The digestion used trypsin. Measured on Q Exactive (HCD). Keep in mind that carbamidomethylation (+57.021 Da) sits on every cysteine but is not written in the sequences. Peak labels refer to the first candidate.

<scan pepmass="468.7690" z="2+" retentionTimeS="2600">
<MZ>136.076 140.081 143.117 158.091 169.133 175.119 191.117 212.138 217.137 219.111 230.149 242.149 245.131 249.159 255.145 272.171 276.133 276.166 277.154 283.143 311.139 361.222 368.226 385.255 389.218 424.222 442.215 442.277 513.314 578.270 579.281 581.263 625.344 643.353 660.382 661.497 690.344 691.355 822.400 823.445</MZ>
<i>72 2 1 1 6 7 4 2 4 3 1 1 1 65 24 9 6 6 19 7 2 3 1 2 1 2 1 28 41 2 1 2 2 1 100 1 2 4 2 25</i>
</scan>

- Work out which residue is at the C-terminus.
  Arginine [R].

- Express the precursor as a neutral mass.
  The calculation (m/z − 1.00728) × 2 returns 935.523 Da.

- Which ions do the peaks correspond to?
  - 136.076: imm. Y
- 158.091: y1-NH3
- 175.119: y1
- 191.117: FA-CO internal
- 219.111: FA internal
- 242.149: AGL internal
- 249.159: a2
- 255.145: y2-NH3
- 272.171: y2
- 276.133: FAG internal
- 277.154: b2
- 283.143: YF-CO internal
- 311.139: YF internal
- 368.226: y3-NH3
- 385.255: y3
- 389.218: FAGL internal
- 424.222: b3
- 442.277: y4
- 513.314: y5
- 643.353: y6-NH3
- 660.382: y6
- 823.445: y7

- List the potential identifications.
  IYFAGLPR
Assignment confidence: confident
Next best: -

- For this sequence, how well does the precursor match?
  The theoretical value, m/z 468.7687, yields a relative error of +0.6 ppm.